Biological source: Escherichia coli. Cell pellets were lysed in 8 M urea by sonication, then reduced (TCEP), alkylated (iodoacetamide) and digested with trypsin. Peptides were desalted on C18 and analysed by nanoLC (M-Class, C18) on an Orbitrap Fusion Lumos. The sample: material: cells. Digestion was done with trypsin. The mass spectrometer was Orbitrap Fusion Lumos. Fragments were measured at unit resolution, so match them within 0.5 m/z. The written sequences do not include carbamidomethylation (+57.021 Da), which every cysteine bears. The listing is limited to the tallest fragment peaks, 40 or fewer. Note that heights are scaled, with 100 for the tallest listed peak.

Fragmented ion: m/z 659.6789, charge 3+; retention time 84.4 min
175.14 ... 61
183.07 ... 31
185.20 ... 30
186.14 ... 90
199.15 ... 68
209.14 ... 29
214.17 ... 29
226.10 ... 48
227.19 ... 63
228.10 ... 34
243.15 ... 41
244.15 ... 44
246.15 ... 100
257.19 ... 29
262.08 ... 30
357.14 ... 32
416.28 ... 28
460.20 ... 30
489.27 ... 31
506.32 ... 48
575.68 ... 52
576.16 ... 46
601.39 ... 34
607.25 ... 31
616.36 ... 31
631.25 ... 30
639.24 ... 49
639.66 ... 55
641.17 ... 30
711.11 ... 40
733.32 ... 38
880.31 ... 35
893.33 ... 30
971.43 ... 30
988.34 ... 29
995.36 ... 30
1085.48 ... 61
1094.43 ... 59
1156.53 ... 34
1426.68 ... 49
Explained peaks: 246.15 y2 +VK, 416.28 y4 +GI, 244.15 y5^2+ +A, 601.39 y6 +N, 226.10 b2 +KP, 639.66 b11^2+, 209.14 b2-17 or y4^2+
ID: KPGM[+15.9949]DRSDLFNVNAGIVK (0.65); else ARSKNVPFESGIDSVGSAR (0.05)
Neutral mass: 1976.015 Da